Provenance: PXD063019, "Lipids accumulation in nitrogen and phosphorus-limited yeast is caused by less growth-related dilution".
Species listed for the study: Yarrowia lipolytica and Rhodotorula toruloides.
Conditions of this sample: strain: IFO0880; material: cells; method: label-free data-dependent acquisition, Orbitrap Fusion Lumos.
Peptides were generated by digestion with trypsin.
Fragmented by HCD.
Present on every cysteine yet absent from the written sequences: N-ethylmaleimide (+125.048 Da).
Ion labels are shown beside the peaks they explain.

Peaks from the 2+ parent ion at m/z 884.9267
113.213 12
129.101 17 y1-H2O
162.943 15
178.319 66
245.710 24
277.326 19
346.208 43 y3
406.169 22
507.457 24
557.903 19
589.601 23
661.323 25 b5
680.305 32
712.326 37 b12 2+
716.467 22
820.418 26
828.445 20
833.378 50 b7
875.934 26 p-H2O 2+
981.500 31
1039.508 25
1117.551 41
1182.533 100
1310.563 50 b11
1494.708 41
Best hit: ERFVEGDAYDQIAQK, 0.90
PTMs: none
Molecular formula: C77H117N21O27
Calculated monoisotopic mass: 1767.8428 Da
Error: -2.2 ppm
Share of listed intensity explained: 31%
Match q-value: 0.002
Residues whose order the peaks leave open: E1-E5, G6-D7, A8-Q11, A13-K15